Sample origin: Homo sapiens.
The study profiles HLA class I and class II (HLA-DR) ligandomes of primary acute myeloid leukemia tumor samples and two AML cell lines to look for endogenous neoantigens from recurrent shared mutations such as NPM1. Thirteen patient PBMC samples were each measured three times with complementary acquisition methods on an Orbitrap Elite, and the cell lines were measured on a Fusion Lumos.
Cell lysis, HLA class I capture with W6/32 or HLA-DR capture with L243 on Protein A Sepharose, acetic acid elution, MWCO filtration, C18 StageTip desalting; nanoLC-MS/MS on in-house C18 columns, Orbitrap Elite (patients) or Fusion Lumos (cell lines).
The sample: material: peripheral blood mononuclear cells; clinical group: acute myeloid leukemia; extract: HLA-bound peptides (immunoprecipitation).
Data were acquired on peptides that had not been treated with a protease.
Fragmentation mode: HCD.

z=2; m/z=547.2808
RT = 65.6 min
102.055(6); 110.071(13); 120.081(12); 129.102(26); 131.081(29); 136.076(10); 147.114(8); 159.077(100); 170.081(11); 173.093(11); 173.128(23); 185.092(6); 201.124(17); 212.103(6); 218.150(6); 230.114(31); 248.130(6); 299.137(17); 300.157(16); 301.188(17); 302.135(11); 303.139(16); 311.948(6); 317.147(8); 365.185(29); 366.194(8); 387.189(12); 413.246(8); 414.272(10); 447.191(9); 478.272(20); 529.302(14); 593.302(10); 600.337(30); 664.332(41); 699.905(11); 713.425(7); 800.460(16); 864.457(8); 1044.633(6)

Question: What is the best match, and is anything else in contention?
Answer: TGASLADIM(ox)AK
Est. probability: 0.99

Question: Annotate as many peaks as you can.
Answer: b2 = 159.077, y6 = 664.332, b3 = 230.114, y6-CH4SO = 600.337, a2 = 131.081, y3 = 365.185, y1-H2O = 129.102, y4 = 478.272, y2-NH3 = 201.124, y3-CH4SO = 301.188, b4-H2O = 299.137, internal-LAD = 300.157, y8-CH4SO = 800.460, y5-CH4SO = 529.302, internal-SLAD = 387.189, y4-CH4SO = 414.272, y5 = 593.302, internal-ADIM(ox) = 447.191, y8 = 864.457, b4 = 317.147, y1 = 147.114, y7-CH4SO = 713.425, y2 = 218.150, b3-H2O = 212.103

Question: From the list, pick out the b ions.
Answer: b2, b3 and b4.

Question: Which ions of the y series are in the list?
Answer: y1, y2, y3, y4, y5, y6 and y8.

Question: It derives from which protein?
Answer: Large ribosomal subunit protein eL24 (RPL24, P83731), residues 83 to 93.

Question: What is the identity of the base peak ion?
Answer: m/z 159.077: b2, the first 2 residues (TG), charge 1+.